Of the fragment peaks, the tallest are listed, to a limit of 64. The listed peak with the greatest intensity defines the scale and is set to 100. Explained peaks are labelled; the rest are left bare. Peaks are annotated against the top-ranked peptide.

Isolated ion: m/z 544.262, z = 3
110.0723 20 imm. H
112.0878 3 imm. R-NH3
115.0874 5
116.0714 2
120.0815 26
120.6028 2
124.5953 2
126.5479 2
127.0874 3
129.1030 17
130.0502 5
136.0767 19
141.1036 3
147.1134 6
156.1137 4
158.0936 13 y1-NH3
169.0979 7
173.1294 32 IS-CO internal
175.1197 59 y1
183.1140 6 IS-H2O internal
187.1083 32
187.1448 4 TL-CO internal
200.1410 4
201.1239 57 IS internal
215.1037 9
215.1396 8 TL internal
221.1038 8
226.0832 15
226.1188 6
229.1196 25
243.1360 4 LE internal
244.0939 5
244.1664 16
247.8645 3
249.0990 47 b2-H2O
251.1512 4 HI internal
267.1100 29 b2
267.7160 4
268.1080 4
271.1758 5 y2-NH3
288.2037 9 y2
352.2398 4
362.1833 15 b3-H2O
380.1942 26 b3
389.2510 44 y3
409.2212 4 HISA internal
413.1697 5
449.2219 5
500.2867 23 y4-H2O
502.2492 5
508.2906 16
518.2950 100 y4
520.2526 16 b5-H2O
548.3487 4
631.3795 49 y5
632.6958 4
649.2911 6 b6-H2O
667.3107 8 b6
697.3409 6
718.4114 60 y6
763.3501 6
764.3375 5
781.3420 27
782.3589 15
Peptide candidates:
  EHISAEN(deam)MSLETLR (90%)
  EHISAENMSLETLR at M+1 (5%)
Modifications: deamidation on N7
Calculated monoisotopic mass: 1629.7668 Da
Bond coverage: 9 of 13
Protein match: DNA repair protein XRCC4 (XRCC4, Q13426)
Location: 312-325
Residues whose order the peaks leave open: E1-H2, S4-E6, N7-M8

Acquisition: Derived from Homo sapiens. Proteins were cut into peptides with trypsin. Precursor fragmentation: HCD.